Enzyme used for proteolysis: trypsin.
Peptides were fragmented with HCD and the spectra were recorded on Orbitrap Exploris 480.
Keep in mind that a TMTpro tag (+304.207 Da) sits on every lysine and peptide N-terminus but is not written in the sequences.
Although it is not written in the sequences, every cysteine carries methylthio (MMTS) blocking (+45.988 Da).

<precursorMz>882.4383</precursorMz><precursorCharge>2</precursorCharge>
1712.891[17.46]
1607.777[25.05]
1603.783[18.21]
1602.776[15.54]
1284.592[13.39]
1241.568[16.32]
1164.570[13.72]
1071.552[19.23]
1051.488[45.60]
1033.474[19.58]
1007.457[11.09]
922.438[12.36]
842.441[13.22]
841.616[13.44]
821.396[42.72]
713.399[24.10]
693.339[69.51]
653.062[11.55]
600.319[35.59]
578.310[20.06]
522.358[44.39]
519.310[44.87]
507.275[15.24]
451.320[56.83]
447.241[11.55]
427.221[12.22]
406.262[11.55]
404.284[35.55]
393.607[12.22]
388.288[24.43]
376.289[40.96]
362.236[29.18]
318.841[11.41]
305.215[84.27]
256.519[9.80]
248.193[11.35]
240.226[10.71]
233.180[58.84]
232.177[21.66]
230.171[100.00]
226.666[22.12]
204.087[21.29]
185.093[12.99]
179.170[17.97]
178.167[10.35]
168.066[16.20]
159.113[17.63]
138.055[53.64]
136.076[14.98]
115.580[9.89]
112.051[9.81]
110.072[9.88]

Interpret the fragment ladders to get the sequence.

Precursor m/z = 882.4383, charge = 2+, neutral mass = 1762.862 Da.

Stepping through the y ions from the C-terminus, beginning from water plus a proton (19.018):
y1 451.320: +432.302 = K(+304.21)
y2 600.319: +148.999 = C(+45.99)
y3 713.399: +113.080 = L/I
y4 842.441: +129.042 = E
y6 1071.552: +229.111 = a gap consistent with Q + T
From the last y ion to the whole peptide (MH+): 692.32 = a stretch of undetermined residues

b series, read from the N-terminus, starting from a proton (1.007):
b1 362.236: +361.229 = G with the terminal +304.21
b3 578.310: +216.074 = a gap consistent with D + T, or E + S
b4 693.339: +115.029 = D
b5 821.396: +128.057 = Q
b6 922.438: +101.042 = T
b7 1051.488: +129.050 = E
b8 1164.570: +113.082 = L/I
Mass difference, last b ion to MH+ minus H2O: 581.29 = a gap consistent with C(+45.99) + K(+304.21)

That gives G<gap 216.074>DQTELCK; these steps do not settle the rest. L stands for leucine or isoleucine, which have the same mass.

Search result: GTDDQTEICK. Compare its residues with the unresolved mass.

TD accounts for the 216.074 gap (calc. 216.075).
Whole peptide: calculated 1762.873 Da, measured 1762.862.

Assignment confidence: high
Labelled peaks:
* 451.320 = y1
* 600.319 = y2
* 713.399 = y3
* 842.441 = y4
* 1071.552 = y6
* 362.236 = b1
* 578.310 = b3
* 693.339 = b4
* 821.396 = b5
* 922.438 = b6
* 1051.488 = b7
* 1164.570 = b8
* 1284.592 = y8-NH3
* 1033.474 = b7-H2O
* 305.215 = tag ion